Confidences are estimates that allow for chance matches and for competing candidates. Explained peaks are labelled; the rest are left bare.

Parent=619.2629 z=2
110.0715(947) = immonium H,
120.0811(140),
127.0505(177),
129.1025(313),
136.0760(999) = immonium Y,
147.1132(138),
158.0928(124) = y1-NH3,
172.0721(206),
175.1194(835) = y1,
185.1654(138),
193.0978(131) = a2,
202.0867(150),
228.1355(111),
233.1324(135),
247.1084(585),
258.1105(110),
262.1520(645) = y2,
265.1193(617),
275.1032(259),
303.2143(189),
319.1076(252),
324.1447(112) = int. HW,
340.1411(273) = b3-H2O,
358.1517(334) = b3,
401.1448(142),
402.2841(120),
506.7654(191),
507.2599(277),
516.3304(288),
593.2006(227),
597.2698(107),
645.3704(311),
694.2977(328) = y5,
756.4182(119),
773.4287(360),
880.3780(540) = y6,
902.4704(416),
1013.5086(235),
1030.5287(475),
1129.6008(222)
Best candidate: GYHWMWDSR (99%)
Calculated monoisotopic mass: 1236.5135 Da | Precursor mass error: -1.8 ppm | Matched intensity: 43% | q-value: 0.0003 | Neutral mass: 1236.511 Da | Order not shown by the fragments: G1-H3, M5-D7

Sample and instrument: Proteins were subjected to digestion with trypsin. Method used for fragmentation: HCD.